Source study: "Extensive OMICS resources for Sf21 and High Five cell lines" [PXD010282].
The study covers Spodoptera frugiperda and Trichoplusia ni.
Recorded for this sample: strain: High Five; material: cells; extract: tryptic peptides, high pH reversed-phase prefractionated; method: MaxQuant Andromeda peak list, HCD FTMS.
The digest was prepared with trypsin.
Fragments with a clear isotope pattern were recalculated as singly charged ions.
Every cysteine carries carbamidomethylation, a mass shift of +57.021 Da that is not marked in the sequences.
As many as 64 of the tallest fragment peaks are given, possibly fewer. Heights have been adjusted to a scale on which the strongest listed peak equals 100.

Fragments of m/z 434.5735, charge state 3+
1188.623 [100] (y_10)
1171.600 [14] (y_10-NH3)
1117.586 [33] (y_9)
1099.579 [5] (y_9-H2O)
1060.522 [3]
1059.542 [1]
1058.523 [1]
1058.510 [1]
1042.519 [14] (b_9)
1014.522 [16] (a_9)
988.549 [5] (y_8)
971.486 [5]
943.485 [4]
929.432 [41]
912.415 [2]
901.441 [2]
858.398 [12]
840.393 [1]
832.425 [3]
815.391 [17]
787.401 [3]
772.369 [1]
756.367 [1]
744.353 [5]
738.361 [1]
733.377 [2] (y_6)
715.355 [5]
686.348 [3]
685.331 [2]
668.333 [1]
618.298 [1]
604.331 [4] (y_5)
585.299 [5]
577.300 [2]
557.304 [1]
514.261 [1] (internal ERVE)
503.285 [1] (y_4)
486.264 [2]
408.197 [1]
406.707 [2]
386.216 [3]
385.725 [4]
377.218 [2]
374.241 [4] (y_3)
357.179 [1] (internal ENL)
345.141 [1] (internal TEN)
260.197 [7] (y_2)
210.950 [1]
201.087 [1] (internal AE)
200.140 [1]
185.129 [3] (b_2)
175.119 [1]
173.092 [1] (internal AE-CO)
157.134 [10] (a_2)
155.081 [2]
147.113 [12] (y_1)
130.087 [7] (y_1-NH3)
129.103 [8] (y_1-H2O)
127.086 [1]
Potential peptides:
- LAERVETENLK	confident, 99%
Chemical formula: C55H96N16O20; Calculated mass: 1300.6987 Da; Error: -0.0 ppm; Matched intensity: 63%; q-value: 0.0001; Species: Trichoplusia ni; Observed mass: 1300.699 Da